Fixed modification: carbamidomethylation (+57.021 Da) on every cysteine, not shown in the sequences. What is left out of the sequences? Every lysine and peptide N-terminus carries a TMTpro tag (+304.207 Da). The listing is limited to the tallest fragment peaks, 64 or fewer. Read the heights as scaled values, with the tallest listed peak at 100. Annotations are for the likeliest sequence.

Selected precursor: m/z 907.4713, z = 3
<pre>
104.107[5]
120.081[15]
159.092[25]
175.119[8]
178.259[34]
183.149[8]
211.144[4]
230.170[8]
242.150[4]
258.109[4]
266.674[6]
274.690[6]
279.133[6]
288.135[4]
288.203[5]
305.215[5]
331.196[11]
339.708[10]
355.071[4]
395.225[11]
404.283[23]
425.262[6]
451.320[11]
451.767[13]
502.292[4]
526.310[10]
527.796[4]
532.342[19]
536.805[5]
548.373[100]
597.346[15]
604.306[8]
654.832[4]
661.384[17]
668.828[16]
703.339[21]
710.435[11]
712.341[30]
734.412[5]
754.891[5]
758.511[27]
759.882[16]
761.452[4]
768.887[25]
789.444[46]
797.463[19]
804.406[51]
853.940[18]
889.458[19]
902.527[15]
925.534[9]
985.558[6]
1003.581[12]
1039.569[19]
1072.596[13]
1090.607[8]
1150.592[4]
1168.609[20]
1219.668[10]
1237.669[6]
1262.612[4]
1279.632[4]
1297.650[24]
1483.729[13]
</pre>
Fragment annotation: y1 +R (175.12) | y2 +I (288.20) | y3 +H (425.26) | y4 +T (526.31) | y5 +A (597.35) | y6 +L (710.44) | y7 +S (797.46) | y9 +NQ (1039.57) | y10 +E (1168.61) | y11 +E (1297.65) | y12 +W (1483.73) | b1 +V (404.28) | b2 +Q (532.34) | b3 +E (661.38) | b4 +Q (789.44) | b5 +L (902.53) | b6 +T (1003.58) | b7 +S (1090.61) | b8 +F (1237.67) | y10-18 (1150.59) | y11-18 (1279.63) | b6-18 (985.56) | b7-18 (1072.60) | b8-18 (1219.67) | a4 (761.45) | int. QL (242.15) | int. QE (258.11) | imm(F) (120.08) | imm(W) (159.09) | cleaved tag (305.22)
Sequence: VQEQLTSFWEENQSLATHIR - very strong, 99%
Calculated mass: 2719.3890 Da
Error: +1.1 ppm
Intensity explained: 43%
Bonds covered: 18 of 19
Neutral mass: 2719.392 Da

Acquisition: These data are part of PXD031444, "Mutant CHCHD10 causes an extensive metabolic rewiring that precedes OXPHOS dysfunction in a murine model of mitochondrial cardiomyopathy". Organism of origin: Mus musculus. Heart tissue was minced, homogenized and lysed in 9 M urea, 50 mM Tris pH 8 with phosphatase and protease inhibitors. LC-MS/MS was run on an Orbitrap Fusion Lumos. Experimental condition: material: heart. Digestion was done with trypsin. Acquired on Orbitrap Fusion Lumos with HCD.